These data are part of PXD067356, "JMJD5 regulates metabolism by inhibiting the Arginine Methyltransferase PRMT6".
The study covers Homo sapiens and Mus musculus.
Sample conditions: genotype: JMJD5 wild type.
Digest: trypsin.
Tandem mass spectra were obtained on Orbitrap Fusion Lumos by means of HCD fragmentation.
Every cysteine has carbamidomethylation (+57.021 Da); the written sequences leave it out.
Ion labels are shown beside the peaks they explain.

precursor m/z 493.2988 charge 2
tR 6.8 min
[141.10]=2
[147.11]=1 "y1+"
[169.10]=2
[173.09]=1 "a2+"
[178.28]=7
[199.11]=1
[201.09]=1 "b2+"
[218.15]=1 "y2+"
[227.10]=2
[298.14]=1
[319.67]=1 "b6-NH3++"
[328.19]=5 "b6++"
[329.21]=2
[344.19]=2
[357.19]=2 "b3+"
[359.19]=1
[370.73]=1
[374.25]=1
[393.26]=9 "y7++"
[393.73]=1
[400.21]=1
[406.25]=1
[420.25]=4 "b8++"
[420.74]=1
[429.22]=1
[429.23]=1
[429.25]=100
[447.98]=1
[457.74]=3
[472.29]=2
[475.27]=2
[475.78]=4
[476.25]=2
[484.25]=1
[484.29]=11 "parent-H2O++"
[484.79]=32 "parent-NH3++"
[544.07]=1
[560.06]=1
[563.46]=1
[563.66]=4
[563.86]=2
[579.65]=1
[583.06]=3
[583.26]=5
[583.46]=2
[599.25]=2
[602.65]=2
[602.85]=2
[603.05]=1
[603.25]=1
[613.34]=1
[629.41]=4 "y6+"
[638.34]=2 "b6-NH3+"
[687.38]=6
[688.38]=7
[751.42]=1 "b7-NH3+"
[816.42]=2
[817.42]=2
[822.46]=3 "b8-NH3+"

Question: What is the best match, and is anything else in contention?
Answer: AERAARLAK
Confidence in the match: almost certain, 98%

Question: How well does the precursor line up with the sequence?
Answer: Taking 493.2987 as the calculated m/z, the error equals +0.2 ppm.

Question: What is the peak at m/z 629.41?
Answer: The peak at m/z 629.41 is the ion y6+, which here means the last 6 residues (AARLAK), charge 1+.

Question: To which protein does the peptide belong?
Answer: Nuclear migration protein nudC (NUDC, Q9Y266, Homo sapiens), residues 85 to 93; it is shared, with other genes numbering 1.